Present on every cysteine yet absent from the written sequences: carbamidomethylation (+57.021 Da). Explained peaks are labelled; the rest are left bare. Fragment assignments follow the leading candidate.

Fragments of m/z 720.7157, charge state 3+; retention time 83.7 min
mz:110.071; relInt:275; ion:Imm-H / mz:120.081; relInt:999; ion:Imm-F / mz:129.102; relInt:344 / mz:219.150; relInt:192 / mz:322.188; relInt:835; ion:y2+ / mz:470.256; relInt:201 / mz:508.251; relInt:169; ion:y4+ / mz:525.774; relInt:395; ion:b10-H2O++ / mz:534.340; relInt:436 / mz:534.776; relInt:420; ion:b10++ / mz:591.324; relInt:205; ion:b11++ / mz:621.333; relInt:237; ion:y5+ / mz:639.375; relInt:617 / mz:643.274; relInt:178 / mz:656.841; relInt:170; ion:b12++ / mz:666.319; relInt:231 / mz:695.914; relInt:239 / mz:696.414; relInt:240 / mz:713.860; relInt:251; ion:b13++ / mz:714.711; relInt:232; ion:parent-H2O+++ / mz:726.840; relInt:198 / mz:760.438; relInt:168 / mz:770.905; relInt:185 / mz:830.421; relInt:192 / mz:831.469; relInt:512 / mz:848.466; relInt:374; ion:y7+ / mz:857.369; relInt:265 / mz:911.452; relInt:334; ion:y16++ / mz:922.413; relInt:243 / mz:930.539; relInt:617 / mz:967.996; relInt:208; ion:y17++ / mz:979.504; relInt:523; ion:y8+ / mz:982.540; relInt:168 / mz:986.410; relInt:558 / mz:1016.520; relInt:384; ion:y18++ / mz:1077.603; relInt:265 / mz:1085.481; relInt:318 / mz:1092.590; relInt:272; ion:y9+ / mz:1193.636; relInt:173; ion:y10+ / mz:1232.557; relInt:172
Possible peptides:
  KPLFGETGHTIMNLLADFR	very strong, 99%
Calculated mass: 2159.1197 Da; Share of listed intensity explained: 50%; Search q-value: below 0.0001; Organism: Mus musculus; Observed mass: 2159.125 Da; Order taken from the database: F4-H9, A16-D17, F18-R19

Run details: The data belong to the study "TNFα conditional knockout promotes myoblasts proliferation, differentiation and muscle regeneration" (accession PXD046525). Source species: Mus musculus. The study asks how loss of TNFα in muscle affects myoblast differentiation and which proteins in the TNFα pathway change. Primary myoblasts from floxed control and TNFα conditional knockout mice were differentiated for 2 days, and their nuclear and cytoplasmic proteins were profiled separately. Protease for the digest: trypsin. Instrument and fragmentation method: Orbitrap Exploris 480, HCD.